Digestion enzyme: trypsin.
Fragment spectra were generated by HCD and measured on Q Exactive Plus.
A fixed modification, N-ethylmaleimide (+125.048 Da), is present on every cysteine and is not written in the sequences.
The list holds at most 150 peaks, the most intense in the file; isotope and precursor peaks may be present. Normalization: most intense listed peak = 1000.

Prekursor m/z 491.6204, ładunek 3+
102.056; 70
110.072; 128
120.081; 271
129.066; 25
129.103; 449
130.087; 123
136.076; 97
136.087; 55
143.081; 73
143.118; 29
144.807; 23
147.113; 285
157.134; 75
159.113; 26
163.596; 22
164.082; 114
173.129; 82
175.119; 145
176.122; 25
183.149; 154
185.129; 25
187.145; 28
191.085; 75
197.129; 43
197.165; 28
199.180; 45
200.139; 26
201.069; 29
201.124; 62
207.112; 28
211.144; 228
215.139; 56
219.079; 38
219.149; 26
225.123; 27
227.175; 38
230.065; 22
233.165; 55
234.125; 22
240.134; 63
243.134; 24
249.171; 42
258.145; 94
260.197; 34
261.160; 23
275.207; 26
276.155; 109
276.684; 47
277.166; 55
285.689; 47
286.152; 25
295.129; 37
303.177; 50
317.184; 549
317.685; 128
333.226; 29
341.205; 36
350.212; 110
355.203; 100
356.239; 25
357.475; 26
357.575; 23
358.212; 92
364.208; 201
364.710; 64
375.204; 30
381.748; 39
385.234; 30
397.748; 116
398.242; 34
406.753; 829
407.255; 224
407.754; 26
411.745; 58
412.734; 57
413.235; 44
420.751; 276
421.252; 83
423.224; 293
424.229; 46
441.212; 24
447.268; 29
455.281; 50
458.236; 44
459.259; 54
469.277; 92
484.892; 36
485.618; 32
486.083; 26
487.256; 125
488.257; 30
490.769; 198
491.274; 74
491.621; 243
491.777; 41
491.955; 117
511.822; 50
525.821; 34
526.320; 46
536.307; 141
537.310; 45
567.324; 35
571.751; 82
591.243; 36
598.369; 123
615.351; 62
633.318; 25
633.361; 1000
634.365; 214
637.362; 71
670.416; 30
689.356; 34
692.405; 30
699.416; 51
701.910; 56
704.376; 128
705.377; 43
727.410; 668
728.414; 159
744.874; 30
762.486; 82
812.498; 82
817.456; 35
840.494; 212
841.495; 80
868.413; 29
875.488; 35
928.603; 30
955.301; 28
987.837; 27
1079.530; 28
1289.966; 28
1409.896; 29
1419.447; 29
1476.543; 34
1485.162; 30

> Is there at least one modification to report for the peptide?
No, none to report.

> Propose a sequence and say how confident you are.
AKRLEEIPLFEK
Assignment confidence: firm

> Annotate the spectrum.
y5 (633.361); b6 (727.410); y5++ (317.184); y1-H2O (129.103); y3 (423.224); y1 (147.113); b7++ (420.751); imm. F (120.081); parent+++ (491.621); IP internal (211.144); y5 isotope (634.365); b7 (840.494); b6++ (364.208); b6 isotope (728.414); IP-CO internal (183.149); y4 (536.307); y5++ isotope (317.685); PLFE internal (487.256); y1-NH3 (130.087); b5 (598.369); parent+++ isotope (491.955); y2 (276.155); b6-H2O++ (355.203); y2-H2O (258.145); PLF internal (358.212); b8++ (469.277); b7++ isotope (421.252); a7 (812.498); b7 isotope (841.495); y10++ (637.362); imm. E (102.056); b6++ isotope (364.710); y5-H2O (615.351); b7-H2O++ (411.745); LE-CO internal (215.139); LF-CO internal (233.165); a6 (699.416); y3 isotope (424.229); y4 isotope (537.310); y7 (875.488); b9++ (525.821); parent-H2O+++ (485.618); y11-H2O++ (692.405); PLFE internal isotope (488.257); LE-H2O internal (225.123); b2 (200.139); b3 (356.239); LE internal (243.134); LF internal (261.160)

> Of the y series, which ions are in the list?
y1, y2, y3, y4, y5, y7 and y10.

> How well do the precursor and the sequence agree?
-0.3 ppm, based on a calculated m/z of 491.6206.